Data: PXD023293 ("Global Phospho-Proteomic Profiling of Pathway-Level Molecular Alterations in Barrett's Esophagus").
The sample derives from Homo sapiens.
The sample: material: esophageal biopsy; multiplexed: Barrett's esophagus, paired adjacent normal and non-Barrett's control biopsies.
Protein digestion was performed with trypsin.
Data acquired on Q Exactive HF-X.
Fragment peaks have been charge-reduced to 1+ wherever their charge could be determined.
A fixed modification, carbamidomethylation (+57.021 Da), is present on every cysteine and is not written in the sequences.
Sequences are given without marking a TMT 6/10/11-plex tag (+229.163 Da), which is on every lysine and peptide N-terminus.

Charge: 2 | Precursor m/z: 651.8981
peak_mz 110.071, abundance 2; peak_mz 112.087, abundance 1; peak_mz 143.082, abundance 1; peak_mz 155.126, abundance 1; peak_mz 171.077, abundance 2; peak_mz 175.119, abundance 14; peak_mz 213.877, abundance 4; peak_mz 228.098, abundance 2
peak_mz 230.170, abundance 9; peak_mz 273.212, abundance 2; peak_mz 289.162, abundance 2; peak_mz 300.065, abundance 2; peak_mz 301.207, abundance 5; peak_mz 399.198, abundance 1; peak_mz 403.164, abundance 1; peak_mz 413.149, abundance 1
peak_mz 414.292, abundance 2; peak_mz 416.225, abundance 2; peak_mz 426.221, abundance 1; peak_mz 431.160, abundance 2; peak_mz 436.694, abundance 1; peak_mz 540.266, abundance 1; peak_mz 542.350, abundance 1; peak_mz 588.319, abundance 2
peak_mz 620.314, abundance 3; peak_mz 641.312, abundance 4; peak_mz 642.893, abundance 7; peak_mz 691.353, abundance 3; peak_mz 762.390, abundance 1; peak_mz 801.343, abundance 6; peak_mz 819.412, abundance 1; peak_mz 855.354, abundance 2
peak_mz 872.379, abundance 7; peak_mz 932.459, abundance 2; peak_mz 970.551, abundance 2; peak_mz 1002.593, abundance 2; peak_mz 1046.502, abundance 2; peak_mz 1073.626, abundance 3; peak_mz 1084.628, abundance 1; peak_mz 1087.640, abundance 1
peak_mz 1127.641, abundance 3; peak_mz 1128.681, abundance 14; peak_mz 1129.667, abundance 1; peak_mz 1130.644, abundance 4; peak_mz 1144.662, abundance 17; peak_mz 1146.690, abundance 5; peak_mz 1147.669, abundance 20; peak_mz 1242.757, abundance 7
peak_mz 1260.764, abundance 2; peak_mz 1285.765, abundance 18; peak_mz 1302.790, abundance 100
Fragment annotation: [(175.119, "y1"), (1002.593, "y6"), (301.207, "b1"), (414.292, "b2"), (542.350, "b3"), (1128.681, "b6"), (273.212, "a1"), (642.893, "p-H2O++"), (1302.790, "p"), (112.087, "R-NH3 immonium"), (230.170, "tag ion")]
Sequence: AIQNKDR (prob. 85%)
Elemental formula: C50[13C]8H101N15[15N]2O16
Calculated mass: 1301.7821 Da
Error: -0.4 ppm
Explained intensity: 52%
Bonds covered: 4 of 6
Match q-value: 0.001
Protein's organism: Homo sapiens
Measured neutral mass: 1301.782 Da
Order not fixed by the main ion series: N4-D6